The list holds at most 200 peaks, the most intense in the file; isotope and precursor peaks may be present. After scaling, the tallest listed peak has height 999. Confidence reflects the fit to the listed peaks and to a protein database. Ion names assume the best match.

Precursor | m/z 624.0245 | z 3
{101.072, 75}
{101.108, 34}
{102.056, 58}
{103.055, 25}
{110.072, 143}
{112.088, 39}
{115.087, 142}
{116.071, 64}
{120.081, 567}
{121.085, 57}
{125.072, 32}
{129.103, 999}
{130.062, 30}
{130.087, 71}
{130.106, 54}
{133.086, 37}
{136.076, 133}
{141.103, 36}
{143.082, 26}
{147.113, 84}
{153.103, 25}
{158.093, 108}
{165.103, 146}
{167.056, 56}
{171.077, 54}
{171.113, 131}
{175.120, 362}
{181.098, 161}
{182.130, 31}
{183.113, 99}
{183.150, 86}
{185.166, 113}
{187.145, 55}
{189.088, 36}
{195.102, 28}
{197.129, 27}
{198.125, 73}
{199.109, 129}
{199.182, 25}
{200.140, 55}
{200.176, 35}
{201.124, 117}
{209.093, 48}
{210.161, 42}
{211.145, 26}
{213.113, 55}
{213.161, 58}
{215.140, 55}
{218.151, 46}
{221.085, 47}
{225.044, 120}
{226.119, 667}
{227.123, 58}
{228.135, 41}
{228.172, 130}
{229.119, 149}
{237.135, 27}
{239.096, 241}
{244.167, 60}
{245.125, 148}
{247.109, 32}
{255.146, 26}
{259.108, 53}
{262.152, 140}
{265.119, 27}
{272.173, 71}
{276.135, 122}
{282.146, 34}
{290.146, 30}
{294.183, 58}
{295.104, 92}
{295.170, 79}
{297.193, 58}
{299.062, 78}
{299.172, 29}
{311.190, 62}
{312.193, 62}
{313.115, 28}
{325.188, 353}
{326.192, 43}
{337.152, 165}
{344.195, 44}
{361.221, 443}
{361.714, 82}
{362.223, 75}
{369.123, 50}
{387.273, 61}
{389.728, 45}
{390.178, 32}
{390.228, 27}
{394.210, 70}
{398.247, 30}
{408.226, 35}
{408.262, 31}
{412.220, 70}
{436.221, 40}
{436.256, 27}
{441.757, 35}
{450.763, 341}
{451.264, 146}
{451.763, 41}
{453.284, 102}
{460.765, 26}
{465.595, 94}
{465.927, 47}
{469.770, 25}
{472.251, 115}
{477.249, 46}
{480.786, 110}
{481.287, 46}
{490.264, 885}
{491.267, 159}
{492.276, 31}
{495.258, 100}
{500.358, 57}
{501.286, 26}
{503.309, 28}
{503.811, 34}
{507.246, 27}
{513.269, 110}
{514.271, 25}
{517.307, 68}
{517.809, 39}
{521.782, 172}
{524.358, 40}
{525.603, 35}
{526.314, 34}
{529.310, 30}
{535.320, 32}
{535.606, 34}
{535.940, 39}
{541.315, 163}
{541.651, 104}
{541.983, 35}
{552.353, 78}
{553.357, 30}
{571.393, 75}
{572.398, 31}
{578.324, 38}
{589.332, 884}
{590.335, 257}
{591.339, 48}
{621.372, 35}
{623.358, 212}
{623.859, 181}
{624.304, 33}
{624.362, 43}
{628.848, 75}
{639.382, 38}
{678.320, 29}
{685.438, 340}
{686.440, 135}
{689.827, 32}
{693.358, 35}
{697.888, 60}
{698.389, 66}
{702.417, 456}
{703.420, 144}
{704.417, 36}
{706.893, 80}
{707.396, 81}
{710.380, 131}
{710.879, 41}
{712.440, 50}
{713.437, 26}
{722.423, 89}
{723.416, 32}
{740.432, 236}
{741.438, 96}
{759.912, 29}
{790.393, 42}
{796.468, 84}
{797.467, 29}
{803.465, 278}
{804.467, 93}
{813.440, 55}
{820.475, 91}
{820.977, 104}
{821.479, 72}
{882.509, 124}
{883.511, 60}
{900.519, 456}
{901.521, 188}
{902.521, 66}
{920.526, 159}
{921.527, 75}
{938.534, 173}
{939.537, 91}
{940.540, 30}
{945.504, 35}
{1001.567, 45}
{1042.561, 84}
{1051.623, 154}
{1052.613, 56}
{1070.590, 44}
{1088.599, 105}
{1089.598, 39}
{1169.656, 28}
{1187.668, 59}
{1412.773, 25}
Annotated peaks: 175.120: y1 +R | 262.152: y2 +S | 361.221: y3 +V | 490.264: y4 +E | 589.332: y5 +V | 295.170: y5²⁺ | 702.417: y6 +L | 803.465: y7 +T | 900.519: y8 +P | 450.763: y8²⁺ | 1001.567: y9 +T | 501.286: y9²⁺ | 1088.599: y10 +S | 1187.668: y11 +V | 1412.773: y13 +PQ | 706.893: y13²⁺ | 820.475: y15²⁺ +KV | 158.093: y1-NH3 | 245.125: y2-NH3 | 344.195: y3-NH3 | 472.251: y4-H2O | 882.509: y8-H2O | 441.757: y8-H2O²⁺ | 1070.590: y10-H2O | 1169.656: y11-H2O | 697.888: y13-H2O²⁺ | 171.113: b3-NH3²⁺ | 294.183: internal-PTL-H2O | 312.193: internal-PTL | 325.188: internal-VPQ | 412.220: internal-PQVS | 453.284: internal-KVPQ | 513.269: internal-PQVST | 101.072: imm Q | 101.108: imm K | 102.056: imm E | 112.088: imm R-NH3 | 326.192: internal-VPQ isotope | 362.223: y3 isotope | 451.264: y8²⁺ isotope | 451.763: y8²⁺ 2nd isotope | 491.267: y4 isotope | 514.271: internal-PQVST isotope | 590.335: y5 isotope | 591.339: y5 2nd isotope | 698.389: y13-H2O²⁺ isotope | 703.420: y6 isotope | 704.417: y6 2nd isotope | 707.396: y13²⁺ isotope | 804.467: y7 isotope | 820.977: y15²⁺ isotope | 821.479: y15²⁺ 2nd isotope | 883.511: y8-H2O isotope | 901.521: y8 isotope | 902.521: y8 2nd isotope | 1089.598: y10 isotope
Sequence: TKKVPQVSTPTLVEVSR picked at isotope +1 (medium); TKKVPQ[+0.9840]VSTPTLVEVSR (very low)
The 1 Da shift has two readings: isotope or deamidation.
Organism: Homo sapiens

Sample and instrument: The analysed material came from Homo sapiens. Sample details: material: cerebrospinal fluid; extract: strong anion exchange eluate, 0.4 M NaCl, chondroitinase ABC; method: Q Exactive, HCD. The method of fragmentation was HCD.